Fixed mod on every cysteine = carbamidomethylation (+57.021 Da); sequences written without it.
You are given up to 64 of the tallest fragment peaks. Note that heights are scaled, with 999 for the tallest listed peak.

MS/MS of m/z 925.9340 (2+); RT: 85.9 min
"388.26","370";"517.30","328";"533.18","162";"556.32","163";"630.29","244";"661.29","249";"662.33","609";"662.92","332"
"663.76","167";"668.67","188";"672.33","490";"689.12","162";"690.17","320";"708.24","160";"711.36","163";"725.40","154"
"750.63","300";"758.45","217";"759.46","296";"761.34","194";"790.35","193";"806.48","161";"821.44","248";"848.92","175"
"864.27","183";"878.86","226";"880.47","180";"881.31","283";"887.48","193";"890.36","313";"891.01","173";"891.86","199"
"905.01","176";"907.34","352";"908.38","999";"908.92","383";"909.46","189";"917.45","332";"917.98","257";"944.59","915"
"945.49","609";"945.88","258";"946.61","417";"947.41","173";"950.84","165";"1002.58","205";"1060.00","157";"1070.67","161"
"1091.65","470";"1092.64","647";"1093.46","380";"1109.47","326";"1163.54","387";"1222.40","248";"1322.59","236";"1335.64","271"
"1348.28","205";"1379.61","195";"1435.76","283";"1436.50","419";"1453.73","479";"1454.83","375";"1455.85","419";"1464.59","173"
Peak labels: y4 388.26, y5 517.30, b6-H2O 556.32, y6 630.29, a7 661.29, y13++ 690.17, y7 758.45, y8 887.48, b9 907.34, y9 944.59, y9 iso1 945.49, y10 1091.65, y14 1435.76
Proposed sequence: VGCVGTDAFGEQIEAAAR [99%]
Modifications: only the fixed ones
Chemical formula: C77H123N23O28S
Calculated monoisotopic mass: 1849.8629 Da
Cleavages seen: 9 of 17
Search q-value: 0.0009
Protein: Adenosine kinase (AB1Y20_022807, A0AB34JEE0)
Residues: 86-103
Taxon: Prymnesium parvum
Specificity: one end was not made by the enzyme

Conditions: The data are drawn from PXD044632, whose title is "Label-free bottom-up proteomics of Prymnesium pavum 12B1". The sample was sourced from Prymnesium parvum. Conditions of this sample: strain: 12B1; material: lyophilized cell pellet; extract: tryptic peptides (urea/SDS lysate). Protease for the digest: trypsin. Note that the data were acquired on Orbitrap Fusion with CID fragmentation. Fragments were measured at unit resolution, so match them within 0.5 m/z.